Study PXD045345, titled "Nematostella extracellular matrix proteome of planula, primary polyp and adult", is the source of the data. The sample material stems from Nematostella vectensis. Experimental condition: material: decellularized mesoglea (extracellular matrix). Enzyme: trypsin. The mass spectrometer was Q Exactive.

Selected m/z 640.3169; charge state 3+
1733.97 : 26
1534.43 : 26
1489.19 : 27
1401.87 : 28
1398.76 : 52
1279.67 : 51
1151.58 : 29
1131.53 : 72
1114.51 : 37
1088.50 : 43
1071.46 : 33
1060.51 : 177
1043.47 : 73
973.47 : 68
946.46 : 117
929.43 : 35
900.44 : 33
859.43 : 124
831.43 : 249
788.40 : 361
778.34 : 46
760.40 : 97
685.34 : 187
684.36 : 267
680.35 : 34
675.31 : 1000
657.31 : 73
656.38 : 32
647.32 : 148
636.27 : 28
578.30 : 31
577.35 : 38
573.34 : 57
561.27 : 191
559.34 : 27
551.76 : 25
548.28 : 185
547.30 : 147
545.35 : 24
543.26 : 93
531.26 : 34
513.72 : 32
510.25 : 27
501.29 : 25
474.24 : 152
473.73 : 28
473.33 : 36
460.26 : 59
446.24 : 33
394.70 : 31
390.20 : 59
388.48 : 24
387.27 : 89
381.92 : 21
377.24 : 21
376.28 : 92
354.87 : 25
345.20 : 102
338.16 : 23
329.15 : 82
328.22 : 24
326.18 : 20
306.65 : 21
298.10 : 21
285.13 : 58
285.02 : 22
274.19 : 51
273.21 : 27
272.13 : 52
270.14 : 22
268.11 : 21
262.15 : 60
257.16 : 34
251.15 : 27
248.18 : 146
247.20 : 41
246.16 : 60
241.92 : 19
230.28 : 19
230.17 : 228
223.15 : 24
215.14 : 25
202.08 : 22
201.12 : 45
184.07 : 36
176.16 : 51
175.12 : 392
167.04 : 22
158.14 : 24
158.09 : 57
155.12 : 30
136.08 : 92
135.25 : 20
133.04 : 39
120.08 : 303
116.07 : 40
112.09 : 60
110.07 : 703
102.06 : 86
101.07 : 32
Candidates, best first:
1. (tmt)-DESNLANN(deam)FHC(cam)LVR	confident
Molecular formula: C78[13C]4H128N23[15N]O27S; Calculated mass: 1917.9206 Da; Precursor error: +4.3 ppm; Matched intensity: 70%; Cleavages seen: 13 of 13; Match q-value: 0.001; Order not shown by the fragments: none
Peak identities:
102.06: imm E
110.07: imm H
112.09: imm R-NH3
120.08: imm F
133.04: imm C(cam)
158.09: y1-NH3
175.12: y1
184.07: int SN-H2O
202.08: int SN
230.17: cleaved tag
257.16: y2-NH3
274.19: y2
285.13: int FH
298.10: int HC(cam)
345.20: b1
387.27: y3
446.24: a2
473.73: y7(2+)
474.24: b2
510.25: int HC(cam)LV
543.26: b3-H2O
547.30: y4
561.27: b3
647.32: a4
657.31: b4-H2O
675.31: b4
684.36: y5
760.40: a5
788.40: b5
831.43: y6
859.43: b6
929.43: y7-NH3
946.46: y7
973.47: b7
1043.47: y8-NH3
1060.51: y8
1088.50: b8
1114.51: y9-NH3
1131.53: y9